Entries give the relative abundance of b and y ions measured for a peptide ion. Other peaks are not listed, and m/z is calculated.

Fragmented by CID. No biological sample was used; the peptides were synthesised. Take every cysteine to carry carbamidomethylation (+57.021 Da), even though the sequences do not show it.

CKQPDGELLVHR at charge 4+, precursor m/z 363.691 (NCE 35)
137.754, 1% y3³⁺ / 145.070, 1% b2²⁺ / 156.593, 12% y2²⁺ / 175.119, 10% y1 / 175.448, 10% y4³⁺ /
206.127, 8% y3²⁺ / 209.099, 6% b3²⁺ / 213.143, 12% y5³⁺ / 256.157, 4% y6³⁺ / 257.626, 4% b4²⁺ /
262.669, 6% y4²⁺ / 275.164, 6% y7³⁺ / 289.133, 19% b2 / 312.178, 31% y2 / 313.507, 8% y8³⁺ /
315.139, 53% b5²⁺ / 319.211, 35% y5²⁺ / 343.650, 7% b6²⁺ / 345.858, 100% y9³⁺ / 383.732, 6% y6²⁺ /
388.544, 3% y10³⁺ / 408.171, 6% b7²⁺ / 411.246, 31% y3 / 412.243, 70% y7²⁺ / 417.191, 25% b3 /
426.548, 7% b11³⁺ / 431.242, 20% y11³⁺ / 464.713, 16% b8²⁺ / 469.756, 18% y8²⁺ / 514.244, 3% b4 /
518.283, 13% y9²⁺ / 521.255, 12% b9²⁺ / 524.330, 6% y4 / 582.312, 3% y10²⁺ / 629.271, 2% b5 /
637.414, 4% y5 / 639.319, 1% b11²⁺ / 646.359, 1% y11²⁺ / 766.457, 1% y6 / 815.335, 1% b7 /
823.478, 1% y7 / 928.419, 1% b8 / 938.505, 1% y8

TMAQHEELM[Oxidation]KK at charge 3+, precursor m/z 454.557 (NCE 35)
138.108, 1% y2²⁺ / 147.113, 1% y1 / 233.095, 5% b2 / 268.167, 1% y4²⁺ / 275.208, 1% y2 /
285.129, 1% b5²⁺ / 304.133, 1% b3 / 332.689, 1% y5²⁺ / 349.650, 1% b6²⁺ / 397.210, 1% y6²⁺ /
414.171, 1% b7²⁺ / 422.243, 2% y3 / 432.191, 4% b4 / 465.739, 2% y7²⁺ / 470.713, 1% b8²⁺ /
529.769, 2% y8²⁺ / 535.327, 1% y4 / 544.231, 1% b9²⁺ / 565.287, 100% y9²⁺ / 569.250, 1% b5 /
608.278, 2% b10²⁺ / 630.807, 11% y10²⁺ / 664.370, 1% y5 / 698.293, 1% b6 / 793.412, 1% y6 /
827.335, 1% b7 / 930.471, 1% y7 / 940.419, 1% b8 / 1087.455, 1% b9

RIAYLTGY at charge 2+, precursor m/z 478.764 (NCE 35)
182.081, 34% y1 / 239.103, 59% y2 / 270.192, 1% b2 / 309.192, 1% b5²⁺ / 340.150, 49% y3 /
341.230, 14% b3 / 359.716, 2% b6²⁺ / 388.227, 5% b7²⁺ / 453.234, 15% y4 / 504.293, 15% b4 /
616.298, 8% y5 / 617.377, 66% b5 / 687.335, 2% y6 / 718.425, 100% b6 / 775.446, 70% b7 /
800.419, 1% y7

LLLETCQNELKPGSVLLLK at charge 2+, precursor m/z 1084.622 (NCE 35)
340.259, 1% b3 / 373.281, 3% y3 / 469.302, 2% b4 / 486.365, 6% y4 / 534.363, 1% y10²⁺ /
570.350, 1% b5 / 585.433, 2% y5 / 671.855, 1% b11²⁺ / 672.465, 2% y6 / 720.382, 1% b12²⁺ /
729.487, 6% y7 / 730.380, 4% b6 / 792.409, 1% b14²⁺ / 799.950, 5% y14²⁺ / 826.540, 100% y8 /
850.474, 23% y15²⁺ / 858.439, 7% b7 / 898.485, 4% b16²⁺ / 914.995, 15% y16²⁺ / 954.635, 30% y9 /
971.538, 27% y17²⁺ / 972.482, 11% b8 / 1011.569, 5% b18²⁺ / 1028.080, 2% y18²⁺ / 1067.719, 32% y10 /
1101.525, 14% b9 / 1196.761, 13% y11 / 1214.609, 23% b10 / 1310.804, 13% y12 / 1342.703, 15% b11 /
1438.863, 5% y13 / 1439.756, 5% b12 / 1496.778, 1% b13 / 1583.810, 1% b14 / 1598.893, 6% y14 /
1682.878, 4% b15 / 1699.941, 4% y15 / 1795.962, 3% b16 / 1828.984, 2% y16 / 1909.046, 3% b17 /
1942.068, 1% y17

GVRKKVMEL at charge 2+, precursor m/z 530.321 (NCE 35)
157.097, 1% b2 / 221.150, 1% b4²⁺ / 261.145, 6% y2 / 285.198, 3% b5²⁺ / 313.198, 3% b3 /
334.732, 1% b6²⁺ / 374.225, 1% y6²⁺ / 392.185, 5% y3 / 400.252, 16% b7²⁺ / 441.293, 9% b4 /
452.276, 5% y7²⁺ / 464.773, 100% b8²⁺ / 569.388, 8% b5 / 619.348, 3% y5 / 668.457, 12% b6 /
747.443, 2% y6 / 799.497, 14% b7 / 903.544, 1% y7 / 928.540, 10% b8

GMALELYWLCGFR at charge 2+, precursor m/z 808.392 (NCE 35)
260.106, 2% b3 / 322.187, 6% y2 / 373.190, 5% b4 / 379.209, 32% y3 / 502.233, 11% b5 /
539.240, 100% y4 / 615.317, 31% b6 / 622.300, 4% y9²⁺ / 652.324, 59% y5 / 678.842, 9% y10²⁺ /
714.361, 8% y11²⁺ / 778.380, 63% b7 / 779.881, 33% y12²⁺ / 838.403, 94% y6 / 964.460, 47% b8 /
1001.466, 83% y7 / 1077.544, 64% b9 / 1114.550, 39% y8 / 1237.574, 34% b10 / 1243.593, 21% y9 /
1294.596, 10% b11 / 1356.677, 3% y10 / 1441.664, 20% b12

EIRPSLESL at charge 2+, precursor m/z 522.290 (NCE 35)
219.134, 84% y2 / 243.134, 7% b2 / 292.164, 1% b5²⁺ / 348.177, 16% y3 / 399.235, 53% b3 /
401.227, 5% y7²⁺ / 413.227, 7% b7²⁺ / 456.743, 97% b8²⁺ / 461.261, 3% y4 / 496.288, 1% b4 /
548.293, 1% y5 / 583.320, 5% b5 / 645.345, 52% y6 / 696.404, 30% b6 / 801.446, 15% y7 /
825.446, 100% b7 / 912.479, 30% b8 / 914.531, 1% y8

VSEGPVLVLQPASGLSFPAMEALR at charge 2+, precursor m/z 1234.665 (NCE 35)
359.240, 1% y3 / 373.172, 1% b4 / 470.225, 1% b5 / 488.283, 1% y4 / 569.293, 2% b6 /
619.323, 2% y5 / 675.348, 1% y13²⁺ / 682.377, 5% b7 / 690.360, 1% y6 / 723.874, 1% y14²⁺ /
781.445, 7% b8 / 787.413, 21% y7 / 844.445, 1% y16²⁺ / 893.980, 1% y17²⁺ / 894.529, 6% b9 /
934.482, 7% y8 / 950.522, 1% y18²⁺ / 1021.514, 11% y9 / 1022.588, 26% b10 / 1077.093, 4% y21²⁺ /
1119.641, 1% b11 / 1134.598, 2% y10 / 1190.678, 4% b12 / 1191.619, 9% y11 / 1277.710, 2% b13 /
1278.651, 8% y12 / 1334.731, 1% b14 / 1349.688, 3% y13 / 1446.741, 100% y14 / 1447.816, 57% b15 /
1534.848, 3% b16 / 1574.800, 22% y15 / 1681.916, 8% b17 / 1687.884, 24% y16 / 1786.952, 11% y17 /
1850.006, 1% b19 / 1900.036, 4% y18 / 1981.046, 1% b20

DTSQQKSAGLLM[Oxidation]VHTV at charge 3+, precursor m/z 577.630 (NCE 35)
217.082, 6% b2 / 219.134, 12% y2 / 228.134, 4% y4²⁺ / 304.114, 5% b3 / 356.193, 14% y3 /
358.194, 31% y6²⁺ / 388.183, 11% b7²⁺ / 414.736, 32% y7²⁺ / 423.701, 10% b8²⁺ / 432.173, 14% b4 /
443.247, 35% y8²⁺ / 452.212, 11% b9²⁺ / 455.261, 45% y4 / 508.754, 92% b10²⁺ / 522.281, 9% y10²⁺ /
560.231, 64% b5 / 565.296, 36% b11²⁺ / 586.329, 7% y11²⁺ / 602.297, 71% y5 / 638.814, 80% b12²⁺ /
650.358, 15% y12²⁺ / 688.326, 37% b6 / 688.348, 37% b13²⁺ / 714.387, 11% y13²⁺ / 715.381, 100% y6 /
756.877, 24% b14²⁺ / 757.903, 55% y14²⁺ / 775.358, 5% b7 / 807.401, 21% b15²⁺ / 808.427, 9% y15²⁺ /
828.465, 9% y7 / 846.395, 15% b8 / 885.486, 31% y8 / 903.417, 15% b9 / 956.523, 3% y9 /
1016.501, 15% b10 / 1043.555, 1% y10 / 1129.585, 1% b11

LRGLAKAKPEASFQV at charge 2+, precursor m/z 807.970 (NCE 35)
246.145, 1% y2 / 270.192, 2% b2 / 327.214, 1% b3 / 393.213, 2% y3 / 419.785, 1% b8²⁺ /
440.298, 2% b4 / 453.240, 1% y8²⁺ / 468.311, 1% b9²⁺ / 480.245, 1% y4 / 511.335, 5% b5 /
532.832, 4% b10²⁺ / 551.282, 3% y5 / 568.351, 9% b11²⁺ / 588.325, 1% y11²⁺ / 611.867, 10% b12²⁺ /
639.430, 16% b6 / 644.867, 1% y12²⁺ / 673.377, 2% y13²⁺ / 680.325, 1% y6 / 685.401, 48% b13²⁺ /
710.467, 15% b7 / 749.430, 69% b14²⁺ / 751.428, 3% y14²⁺ / 777.378, 57% y7 / 838.562, 100% b8 /
905.473, 15% y8 / 935.615, 1% b9 / 976.510, 9% y9 / 1064.657, 14% b10 / 1104.605, 4% y10 /
1135.695, 9% b11 / 1175.642, 2% y11 / 1222.727, 3% b12 / 1288.726, 1% y12 / 1345.747, 5% y13 /
1369.795, 7% b13 / 1497.854, 1% b14

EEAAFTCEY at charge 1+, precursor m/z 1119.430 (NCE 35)
330.130, 2% b3 / 401.167, 6% b4 / 471.154, 25% y3 / 548.235, 13% b5 / 572.202, 50% y4 /
649.283, 24% b6 / 719.271, 48% y5 / 790.308, 31% y6 / 809.313, 28% b7 / 861.345, 36% y7 /
938.356, 100% b8 / 990.387, 1% y8

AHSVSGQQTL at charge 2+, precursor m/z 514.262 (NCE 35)
209.103, 4% b2 / 233.150, 19% y2 / 270.132, 1% b6²⁺ / 296.135, 2% b3 / 334.162, 1% b7²⁺ /
361.208, 6% y3 / 395.204, 16% b4 / 398.191, 7% b8²⁺ / 448.715, 100% b9²⁺ / 478.743, 2% y9²⁺ /
482.236, 15% b5 / 489.267, 2% y4 / 539.257, 2% b6 / 546.288, 3% y5 / 633.320, 14% y6 /
667.316, 17% b7 / 732.389, 1% y7 / 795.374, 39% b8 / 819.421, 1% y8 / 896.422, 8% b9

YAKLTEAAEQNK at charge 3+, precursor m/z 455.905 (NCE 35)
147.113, 2% y1 / 195.111, 1% y3²⁺ / 235.108, 13% b2 / 259.632, 5% y4²⁺ / 261.156, 6% y2 /
289.171, 1% b5²⁺ / 295.151, 40% y5²⁺ / 330.669, 45% y6²⁺ / 353.692, 39% b6²⁺ / 363.203, 7% b3 /
389.211, 100% b7²⁺ / 389.214, 100% y3 / 395.190, 4% y7²⁺ / 424.729, 56% b8²⁺ / 445.714, 5% y8²⁺ /
476.287, 3% b4 / 489.251, 19% b9²⁺ / 502.256, 3% y9²⁺ / 518.257, 84% y4 / 553.280, 9% b10²⁺ /
566.304, 36% y10²⁺ / 577.334, 10% b5 / 589.294, 71% y5 / 601.822, 16% y11²⁺ / 660.331, 35% y6 /
706.377, 35% b6 / 777.414, 32% b7 / 789.374, 1% y7 / 848.451, 6% b8 / 1003.505, 1% y9 /
1105.552, 1% b10